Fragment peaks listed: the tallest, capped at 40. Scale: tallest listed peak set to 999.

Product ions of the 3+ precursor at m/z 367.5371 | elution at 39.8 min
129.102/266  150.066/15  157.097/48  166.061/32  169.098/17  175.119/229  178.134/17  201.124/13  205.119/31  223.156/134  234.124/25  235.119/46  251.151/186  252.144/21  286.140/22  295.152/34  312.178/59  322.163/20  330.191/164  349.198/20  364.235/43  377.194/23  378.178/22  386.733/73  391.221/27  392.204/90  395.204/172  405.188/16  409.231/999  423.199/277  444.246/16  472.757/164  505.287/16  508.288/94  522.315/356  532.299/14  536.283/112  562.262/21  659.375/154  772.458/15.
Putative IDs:
  (carb)-LGDLHIPHR [99%]
PTMs: carbamylation on the N-terminus
Chemical formula: C48H77N17O13
Calculated monoisotopic mass: 1099.5887 Da
Precursor mass error: +0.7 ppm
Explained intensity: 84%
Backbone bonds with an ion: 8 of 8
From protein: Vacuolar protein sorting-associated protein 29 (VPS29, Q9UBQ0)
Species: Homo sapiens
Assigned peaks: y(3) 409.231, y(4) 522.315, int GDLH 423.199, a(1) 129.102, y(1) 175.119, int LH 251.151, y(8)++ 472.757, y(5)++ 330.191, y(5) 659.375, int LH-CO 223.156, y(3)-NH3 392.204, y(6)++ 386.733, y(2) 312.178, b(1) 157.097, int PH 235.119, int LHI 364.235, y(2)-NH3 295.152, y(3)++ 205.119, y(3)-H2O 391.221, int GDL 286.140, y(4)-NH3 505.287, y(7)++ 444.246, y(6) 772.458

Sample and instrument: Origin (species): Homo sapiens. The sample: clinical group: histologically normal; time: adult; material: monocytes; extract: basic reversed-phase peptide fractionation; method: basic reversed-phase fractionation, LTQ Orbitrap Elite; fraction: 12. Which fragmentation method? HCD.